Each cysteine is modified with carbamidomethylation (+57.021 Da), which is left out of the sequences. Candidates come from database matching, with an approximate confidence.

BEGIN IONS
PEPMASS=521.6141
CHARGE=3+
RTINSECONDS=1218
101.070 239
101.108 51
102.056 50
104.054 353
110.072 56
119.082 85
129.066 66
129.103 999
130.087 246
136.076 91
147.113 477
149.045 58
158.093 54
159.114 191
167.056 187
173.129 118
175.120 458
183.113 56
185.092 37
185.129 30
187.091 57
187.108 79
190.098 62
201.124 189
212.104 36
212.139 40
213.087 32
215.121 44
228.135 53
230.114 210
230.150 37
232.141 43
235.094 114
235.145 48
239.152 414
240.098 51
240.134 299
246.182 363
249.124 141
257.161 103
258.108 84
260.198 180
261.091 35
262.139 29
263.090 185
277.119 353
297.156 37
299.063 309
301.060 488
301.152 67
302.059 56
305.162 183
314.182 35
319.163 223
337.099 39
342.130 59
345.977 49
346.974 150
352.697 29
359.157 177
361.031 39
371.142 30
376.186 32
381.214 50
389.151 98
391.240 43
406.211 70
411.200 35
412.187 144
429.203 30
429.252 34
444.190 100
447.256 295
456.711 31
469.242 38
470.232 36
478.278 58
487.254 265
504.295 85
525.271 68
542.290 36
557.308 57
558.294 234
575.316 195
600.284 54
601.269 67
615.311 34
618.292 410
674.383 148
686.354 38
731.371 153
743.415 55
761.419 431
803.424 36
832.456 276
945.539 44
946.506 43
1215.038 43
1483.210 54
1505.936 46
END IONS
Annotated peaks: 147.113 is y1+, 262.139 is y2+, 319.163 is y3+, 447.256 is y4+, 575.316 is y5+, 674.383 is y6+, 761.419 is y7+, 381.214 is y7++, 832.456 is y8+, 945.539 is y9+, 230.150 is b2+, 487.254 is b4+, 618.292 is b5+, 731.371 is b6+, 129.103 is y1-H2O+, 130.087 is y1-NH3+, 301.152 is y3-H2O+, 429.252 is y4-H2O+, 557.308 is y5-H2O+, 558.294 is y5-NH3+, 743.415 is y7-H2O+, 212.139 is b2-H2O+, 469.242 is b4-H2O+, 470.232 is b4-NH3+, 600.284 is b5-H2O+, 601.269 is b5-NH3+, 101.108 is a1+, 314.182 is internal QKG, 359.157 is internal TQE, 371.142 is internal QEM-H2O, 389.151 is internal QEM, 101.070 is Q immonium, 102.056 is E immonium, 104.054 is M immonium
Best match: KTQEMIASVQKGDK, probability 0.99
Elemental formula: C65H115N19O23S; Precursor error: +4.5 ppm; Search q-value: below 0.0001; Source protein: Sec translocon accessory complex subunit YajC (HMPREF9195_00362, A0AA87NVK5); Precursor neutral mass: 1561.820 Da; Stretches of unproven order: K1-T2, Q3-E4

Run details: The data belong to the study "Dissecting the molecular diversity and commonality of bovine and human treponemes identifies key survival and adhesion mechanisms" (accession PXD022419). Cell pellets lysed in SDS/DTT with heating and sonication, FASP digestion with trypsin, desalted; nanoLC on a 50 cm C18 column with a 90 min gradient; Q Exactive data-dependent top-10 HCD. Recorded for this sample: material: cell pellet. Protease used: trypsin. Measurements were performed with Q Exactive as the instrument.